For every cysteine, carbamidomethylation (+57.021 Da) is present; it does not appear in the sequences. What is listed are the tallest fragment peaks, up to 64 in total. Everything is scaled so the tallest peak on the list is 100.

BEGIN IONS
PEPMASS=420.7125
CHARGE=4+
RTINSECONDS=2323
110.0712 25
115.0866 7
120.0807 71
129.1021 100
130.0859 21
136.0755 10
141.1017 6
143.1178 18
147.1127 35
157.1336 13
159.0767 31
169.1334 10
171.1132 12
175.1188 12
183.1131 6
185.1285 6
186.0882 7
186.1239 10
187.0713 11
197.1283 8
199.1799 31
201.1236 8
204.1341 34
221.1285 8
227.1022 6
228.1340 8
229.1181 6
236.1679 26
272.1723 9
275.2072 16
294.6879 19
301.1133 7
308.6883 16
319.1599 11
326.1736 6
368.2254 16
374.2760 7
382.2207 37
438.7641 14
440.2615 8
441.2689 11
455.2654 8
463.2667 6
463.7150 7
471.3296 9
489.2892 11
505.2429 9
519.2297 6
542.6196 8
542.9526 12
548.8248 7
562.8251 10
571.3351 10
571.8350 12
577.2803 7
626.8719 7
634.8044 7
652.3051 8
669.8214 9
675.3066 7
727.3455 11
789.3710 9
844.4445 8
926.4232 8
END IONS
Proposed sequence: LIDANVQHHFWDGK
Estimated probability: 0.99
Not ruled out: nothing close
Modifications: none
Formula: C77H110N22O21
Calculated monoisotopic mass: 1678.8216 Da
Precursor mass error: -0.4 ppm
Share of listed intensity explained: 46%
Backbone bonds with an ion: 10 of 13
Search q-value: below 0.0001
Organism: Mus musculus
Observed mass: 1678.821 Da
Order taken from the database: A4-N5, V6-Q7
Fragment ions:
m/z 110.0712: H immonium
m/z 120.0807: F immonium
m/z 129.1021: y1-H2O
m/z 130.0859: y1-NH3
m/z 147.1127: y1
m/z 186.1239: y2-H2O
m/z 199.1799: a2
m/z 204.1341: y2
m/z 301.1133: int. DAN
m/z 319.1599: y3
m/z 463.7150: y7^2
m/z 505.2429: y4
m/z 519.2297: y8-NH3^2
m/z 577.2803: y9^2
m/z 652.3051: y5
m/z 669.8214: y11^2
m/z 727.3455: y12^2
m/z 789.3710: y6
m/z 926.4232: y7

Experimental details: The study covers Homo sapiens and Mus musculus. Experimental condition: strain: C57BL/6; material: cerebellum; genotype: Sacs knockout; extract: whole tissue lysate (8 M urea); method: Orbitrap Exploris 480. Proteolytic enzyme: trypsin. Fragment ions were generated by HCD.